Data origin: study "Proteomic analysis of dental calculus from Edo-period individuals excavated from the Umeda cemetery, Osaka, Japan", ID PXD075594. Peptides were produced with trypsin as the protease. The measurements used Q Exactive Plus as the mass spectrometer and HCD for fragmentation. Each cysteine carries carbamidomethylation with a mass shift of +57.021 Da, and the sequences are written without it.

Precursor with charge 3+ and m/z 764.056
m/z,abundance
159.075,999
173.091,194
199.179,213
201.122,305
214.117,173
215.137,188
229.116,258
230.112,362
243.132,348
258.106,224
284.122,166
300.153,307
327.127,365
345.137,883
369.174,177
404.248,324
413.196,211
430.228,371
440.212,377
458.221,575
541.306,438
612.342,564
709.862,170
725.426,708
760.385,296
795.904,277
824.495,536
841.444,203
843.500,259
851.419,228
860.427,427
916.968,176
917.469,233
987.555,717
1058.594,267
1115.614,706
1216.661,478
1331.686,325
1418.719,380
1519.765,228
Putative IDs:
* SAADLIEATSDTGAYVLAHSAVK | 99%
Mods: none
Formula: C99H160N26O36
Explained intensity: 90%
Cleavages seen: 18 of 22
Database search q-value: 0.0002
Residues the ladder does not order: S1-A2, S20-K23
Peak assignments: 159.08 (b2) | 173.09 (internal-AT) | 201.12 (internal-DL-CO) | 215.14 (internal-IE-CO) | 229.12 (internal-DL) | 230.11 (b3) | 243.13 (internal-IE) | 258.11 (internal-AAD) | 300.15 (internal-ADL) | 327.13 (b4-H2O) | 345.14 (b4) | 404.25 (y4) | 430.23 (a5) | 440.21 (b5-H2O) | 458.22 (b5) | 541.31 (y5) | 612.34 (y6) | 709.86 (y14++) | 725.43 (y7) | 760.39 (y15++) | 795.90 (y16++) | 824.50 (y8) | 851.42 (y17-H2O++) | 860.43 (y17++) | 916.97 (y18++) | 917.47 (y18++ iso1) | 987.56 (y9) | 1058.59 (y10) | 1115.61 (y11) | 1216.66 (y12) | 1331.69 (y13) | 1418.72 (y14) | 1519.77 (y15)